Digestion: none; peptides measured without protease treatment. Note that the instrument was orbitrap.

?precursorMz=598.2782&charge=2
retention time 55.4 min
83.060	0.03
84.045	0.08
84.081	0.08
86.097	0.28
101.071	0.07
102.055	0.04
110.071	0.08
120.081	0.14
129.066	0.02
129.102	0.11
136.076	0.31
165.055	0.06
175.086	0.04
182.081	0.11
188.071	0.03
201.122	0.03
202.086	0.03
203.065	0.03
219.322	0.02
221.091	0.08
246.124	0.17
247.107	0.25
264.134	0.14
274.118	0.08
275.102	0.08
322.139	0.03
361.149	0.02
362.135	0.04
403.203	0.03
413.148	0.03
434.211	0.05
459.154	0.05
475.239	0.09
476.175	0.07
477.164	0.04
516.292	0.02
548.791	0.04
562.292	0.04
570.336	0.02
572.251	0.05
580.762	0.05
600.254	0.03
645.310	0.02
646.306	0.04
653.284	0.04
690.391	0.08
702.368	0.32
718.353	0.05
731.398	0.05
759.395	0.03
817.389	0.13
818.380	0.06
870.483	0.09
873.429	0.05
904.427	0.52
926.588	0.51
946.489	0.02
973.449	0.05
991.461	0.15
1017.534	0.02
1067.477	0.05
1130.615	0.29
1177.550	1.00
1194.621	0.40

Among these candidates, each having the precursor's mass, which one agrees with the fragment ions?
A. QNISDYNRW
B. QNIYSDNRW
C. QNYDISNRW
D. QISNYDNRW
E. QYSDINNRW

E, namely QYSDINNRW.

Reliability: 99%
Interpreted peaks:
| m/z | ion |
|---|---|
| 84.045 | imm(Q-NH3) |
| 86.097 | imm(L/I) |
| 101.071 | a1+ |
| 136.076 | imm(Y) |
| 264.134 | a2+ |
| 274.118 | b2-H2O+ |
| 275.102 | b2-NH3+ |
| 361.149 | b3-H2O+ |
| 362.135 | b3-NH3+ |
| 475.239 | y3+ |
| 476.175 | b4-H2O+ |
| 477.164 | b4-NH3+ |
| 572.251 | y4-NH3+ |
| 702.368 | y5+ |
| 817.389 | y6+ |
| 904.427 | y7+ |
| 973.449 | b8-H2O+ |
| 991.461 | b8+ |
| 1067.477 | y8+ |